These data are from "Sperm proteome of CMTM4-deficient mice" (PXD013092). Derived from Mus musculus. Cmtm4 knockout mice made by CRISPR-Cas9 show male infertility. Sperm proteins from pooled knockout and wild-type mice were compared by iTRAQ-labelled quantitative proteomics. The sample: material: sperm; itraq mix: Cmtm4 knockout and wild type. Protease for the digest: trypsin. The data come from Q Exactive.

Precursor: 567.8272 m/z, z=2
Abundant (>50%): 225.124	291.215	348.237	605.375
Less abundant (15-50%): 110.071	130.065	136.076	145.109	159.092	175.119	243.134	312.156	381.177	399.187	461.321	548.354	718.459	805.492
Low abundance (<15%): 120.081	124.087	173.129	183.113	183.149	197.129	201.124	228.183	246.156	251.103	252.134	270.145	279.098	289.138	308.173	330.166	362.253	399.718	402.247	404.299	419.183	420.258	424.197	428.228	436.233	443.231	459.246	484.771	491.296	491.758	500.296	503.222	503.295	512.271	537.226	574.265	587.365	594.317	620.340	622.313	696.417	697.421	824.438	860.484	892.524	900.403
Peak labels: tag ion at 145.109 | int. IS-CO at 173.129 | int. IS-H2O at 183.113 | int. IS at 201.124 | b2-H2O at 225.124 | b2 at 243.134 | y1 at 291.215 | b3-H2O at 312.156 | b3 at 330.166 | y2 at 348.237 | b4-H2O at 399.187 | y3 at 461.321 | b5-H2O at 512.271 | y4 at 548.354 | y5-H2O at 587.365 | y5 at 605.375 | y6 at 718.459 | y7 at 805.492 | y8 at 892.524
Shortlist:
- [Acetyl]-SISSLGSIGK[iTRAQ4plex], 99%
Theoretical neutral mass: 1133.6414 Da; Precursor mass error: -1.4 ppm; Cleavages seen: 8 of 9; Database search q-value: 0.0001; Protein's organism: Mus musculus; Measured neutral mass: 1133.640 Da; Residues the ladder does not order: S1-I2